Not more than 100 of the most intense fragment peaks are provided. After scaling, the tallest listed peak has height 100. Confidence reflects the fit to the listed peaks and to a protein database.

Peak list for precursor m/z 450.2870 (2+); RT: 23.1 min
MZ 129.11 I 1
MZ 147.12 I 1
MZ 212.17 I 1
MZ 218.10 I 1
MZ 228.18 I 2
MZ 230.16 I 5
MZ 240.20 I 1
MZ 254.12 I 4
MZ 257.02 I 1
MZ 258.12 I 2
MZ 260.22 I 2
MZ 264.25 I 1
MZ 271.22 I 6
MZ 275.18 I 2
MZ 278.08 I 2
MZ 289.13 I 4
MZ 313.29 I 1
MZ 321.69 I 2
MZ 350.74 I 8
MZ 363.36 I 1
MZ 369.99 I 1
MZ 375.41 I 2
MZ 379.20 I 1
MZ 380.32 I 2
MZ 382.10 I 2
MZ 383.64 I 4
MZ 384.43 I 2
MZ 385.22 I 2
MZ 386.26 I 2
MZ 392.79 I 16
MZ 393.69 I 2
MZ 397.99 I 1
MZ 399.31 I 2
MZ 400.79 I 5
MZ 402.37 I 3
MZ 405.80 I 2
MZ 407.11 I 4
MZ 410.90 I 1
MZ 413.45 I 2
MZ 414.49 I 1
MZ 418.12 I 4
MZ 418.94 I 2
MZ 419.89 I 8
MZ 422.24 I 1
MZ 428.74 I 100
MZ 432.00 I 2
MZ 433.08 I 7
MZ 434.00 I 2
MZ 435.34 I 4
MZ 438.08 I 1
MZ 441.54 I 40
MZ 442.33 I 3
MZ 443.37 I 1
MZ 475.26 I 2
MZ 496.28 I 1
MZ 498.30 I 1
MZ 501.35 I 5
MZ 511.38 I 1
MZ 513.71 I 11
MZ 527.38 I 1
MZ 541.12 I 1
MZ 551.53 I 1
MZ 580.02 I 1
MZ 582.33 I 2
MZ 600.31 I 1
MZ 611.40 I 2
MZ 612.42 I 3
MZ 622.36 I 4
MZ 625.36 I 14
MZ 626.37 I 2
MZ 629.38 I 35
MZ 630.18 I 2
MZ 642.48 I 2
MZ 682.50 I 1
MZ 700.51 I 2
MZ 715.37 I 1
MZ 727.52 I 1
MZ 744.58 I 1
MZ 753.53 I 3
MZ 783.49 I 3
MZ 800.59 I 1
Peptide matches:
1) VK[+43.0058]QVIAAK, likely, 70%
2) [+43.0058]-VKQVIAAK, long shot, 20%
Organism: Bacillus subtilis
Ion assignments under the best match: parent-H2O^2+ = 441.54, y(6) = 629.38, y(5) = 501.35, y(7)^2+ = 400.79, b(2)-NH3 = 254.12, y(3) = 289.13, y(7)-NH3 = 783.49, y(6)-NH3 = 612.42, y(4) = 402.37, b(7) = 753.53, b(3) = 399.31, b(5) = 611.40, y(6) M+1 = 630.18

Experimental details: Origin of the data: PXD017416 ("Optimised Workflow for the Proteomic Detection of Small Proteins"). The biological material was derived from Bacillus subtilis subsp. subtilis str. 168. Recorded for this sample: strain: 168 trp+; material: cells; extract: Lys-C digest; method: LTQ Orbitrap Elite, CID. MS2 fragmentation method: CID. The fragment scans are low resolution (about ±0.5 m/z).